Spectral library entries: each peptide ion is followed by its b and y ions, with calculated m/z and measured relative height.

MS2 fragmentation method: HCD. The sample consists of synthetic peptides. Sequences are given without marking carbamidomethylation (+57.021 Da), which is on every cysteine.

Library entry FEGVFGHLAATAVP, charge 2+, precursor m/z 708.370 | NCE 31
116.071 100 y1
215.139 13 y2
277.118 13 b2
334.140 7 b3
433.208 7 b4
479.743 7 b9++
774.357 8 b7
887.441 19 b8
958.478 15 b9
1029.515 21 b10
1130.563 13 b11
1201.600 39 b12
1300.668 21 b13

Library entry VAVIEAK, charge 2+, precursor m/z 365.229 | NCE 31
147.113 24 y1
171.113 69 b2
218.150 67 y2
270.181 5 b3
280.176 2 y5++
347.193 39 y3
460.277 57 y4
559.345 94 y5
630.382 100 y6

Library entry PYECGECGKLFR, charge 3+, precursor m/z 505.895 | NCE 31
175.119 27 y1
261.123 27 b2
282.187 2 y4++
310.698 3 y5++
322.187 24 y2
390.166 12 b3
390.713 24 y6++
435.271 43 y3
455.234 4 y7++
483.745 25 y8++
550.197 4 b4
563.366 8 y4
563.760 95 y9++
607.218 5 b5
620.388 33 y5
628.282 81 y10++
709.813 100 y11++
736.261 6 b6
780.419 32 y6
909.461 8 y7
966.483 34 y8
1126.513 15 y9
1255.556 3 y10